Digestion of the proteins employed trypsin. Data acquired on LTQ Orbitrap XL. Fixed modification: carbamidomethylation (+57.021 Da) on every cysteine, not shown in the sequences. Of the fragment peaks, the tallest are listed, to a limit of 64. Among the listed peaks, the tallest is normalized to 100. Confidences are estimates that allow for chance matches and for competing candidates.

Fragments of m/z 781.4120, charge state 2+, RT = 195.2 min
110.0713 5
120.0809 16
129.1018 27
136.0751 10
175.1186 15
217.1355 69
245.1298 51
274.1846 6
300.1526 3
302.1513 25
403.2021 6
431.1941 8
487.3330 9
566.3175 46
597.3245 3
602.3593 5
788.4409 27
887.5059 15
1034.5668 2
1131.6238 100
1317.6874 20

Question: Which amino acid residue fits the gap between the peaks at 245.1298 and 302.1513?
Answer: Here the gap is 57.0215, a match for glycine (G) with its residue mass of 57.0215.

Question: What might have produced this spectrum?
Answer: MLGEPFVWDALKR
Est. probability: 99%
Also possible: none found

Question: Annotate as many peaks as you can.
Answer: 1131.6238 -> y_9; 217.1355 -> a_2; 245.1298 -> b_2; 566.3175 -> y_9(2+); 788.4409 -> y_6; 302.1513 -> b_3; 1317.6874 -> y_11; 120.0809 -> immonium F; 887.5059 -> y_7; 175.1186 -> y_1; 487.3330 -> y_4; 431.1941 -> b_4; 403.2021 -> a_4; 602.3593 -> y_5; 300.1526 -> int(LGE); 1034.5668 -> y_8

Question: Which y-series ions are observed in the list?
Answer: y1, y4, y5, y6, y7, y8, y9 and y11.